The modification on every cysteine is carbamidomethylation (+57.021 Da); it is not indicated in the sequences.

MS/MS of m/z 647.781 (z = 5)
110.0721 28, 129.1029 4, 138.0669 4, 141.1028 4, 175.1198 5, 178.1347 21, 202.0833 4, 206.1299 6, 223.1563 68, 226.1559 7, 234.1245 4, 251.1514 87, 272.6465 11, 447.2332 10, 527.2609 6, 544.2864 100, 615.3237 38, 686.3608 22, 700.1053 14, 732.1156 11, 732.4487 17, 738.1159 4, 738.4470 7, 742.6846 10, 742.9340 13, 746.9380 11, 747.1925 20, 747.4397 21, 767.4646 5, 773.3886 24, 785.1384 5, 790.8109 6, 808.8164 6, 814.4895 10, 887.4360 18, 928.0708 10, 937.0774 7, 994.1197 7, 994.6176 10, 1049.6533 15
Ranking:
- HLPASYLYRVVLLRLKLSPKNSAAPSGQR, probability 0.90
PTMs: none | Bond coverage: 8 of 28 | Source protein: Raftlin-2 (RFTN2, Q52LD8) | Species: Homo sapiens | Measured neutral mass: 3233.869 Da
Matched peaks: y5+ 544.2864, b2+ 251.1514, a2+ 223.1563, y6+ 615.3237, Imm-H 110.0721, y8+ 773.3886, y7+ 686.3608, y9+ 887.4360, y5++ 272.6465, y4+ 447.2332, PK internal 226.1559, y5-NH3+ 527.2609, y1+ 175.1198, NS internal 202.0833

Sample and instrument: Taxonomy: Homo sapiens. The protease used was trypsin. MS2 fragmentation method: HCD.